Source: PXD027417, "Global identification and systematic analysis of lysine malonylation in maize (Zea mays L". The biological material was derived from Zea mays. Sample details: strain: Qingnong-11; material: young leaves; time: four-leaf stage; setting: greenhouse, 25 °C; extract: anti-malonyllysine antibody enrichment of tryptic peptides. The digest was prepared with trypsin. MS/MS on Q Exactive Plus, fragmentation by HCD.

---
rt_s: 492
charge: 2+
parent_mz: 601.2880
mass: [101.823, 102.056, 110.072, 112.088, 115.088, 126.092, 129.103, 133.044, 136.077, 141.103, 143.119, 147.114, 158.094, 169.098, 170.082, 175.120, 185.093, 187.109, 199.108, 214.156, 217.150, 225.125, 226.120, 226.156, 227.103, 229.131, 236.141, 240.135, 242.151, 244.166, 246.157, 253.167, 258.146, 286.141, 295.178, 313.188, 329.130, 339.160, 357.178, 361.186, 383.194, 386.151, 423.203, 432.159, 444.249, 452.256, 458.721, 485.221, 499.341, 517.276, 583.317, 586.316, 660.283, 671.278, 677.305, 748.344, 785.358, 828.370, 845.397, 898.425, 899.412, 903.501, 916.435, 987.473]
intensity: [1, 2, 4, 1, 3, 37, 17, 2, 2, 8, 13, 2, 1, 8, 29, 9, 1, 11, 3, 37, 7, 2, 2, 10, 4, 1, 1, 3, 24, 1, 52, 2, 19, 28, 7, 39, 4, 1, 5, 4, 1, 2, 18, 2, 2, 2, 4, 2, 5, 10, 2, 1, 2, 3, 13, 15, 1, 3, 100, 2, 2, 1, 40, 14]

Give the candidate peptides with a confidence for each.
K[Malonyl]AAPAC[Carbamidomethyl]GVDAR (very strong)

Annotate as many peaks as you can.
112.088 is immonium R-NH3, 133.044 is immonium C(cam), 141.103 is internal AP-CO, 158.094 is y1-NH3, 169.098 is internal AP, 175.120 is y1, 187.109 is a1, 229.131 is y2-NH3, 240.135 is internal AAP, 246.157 is y2, 258.146 is a2, 286.141 is b2, 329.130 is internal PAC[Carbamidomethyl], 339.160 is y6²⁺, 357.178 is b3, 361.186 is y3, 386.151 is internal PAC[Carbamidomethyl]G, 423.203 is y8²⁺, 432.159 is internal C[Carbamidomethyl]GVD, 458.721 is y9²⁺, 485.221 is internal PAC[Carbamidomethyl]GV, 517.276 is y5, 660.283 is y6-NH3, 677.305 is y6, 748.344 is y7, 828.370 is y8-NH3, 845.397 is y8, 898.425 is y9-H2O, 899.412 is y9-NH3, 916.435 is y9, 987.473 is y10

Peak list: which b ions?
b2 and b3.

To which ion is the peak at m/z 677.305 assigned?
The peak at m/z 677.305 is y6: the last 6 residues (CGVDAR), charge 1+.

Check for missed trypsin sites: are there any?
Missed sites: 0.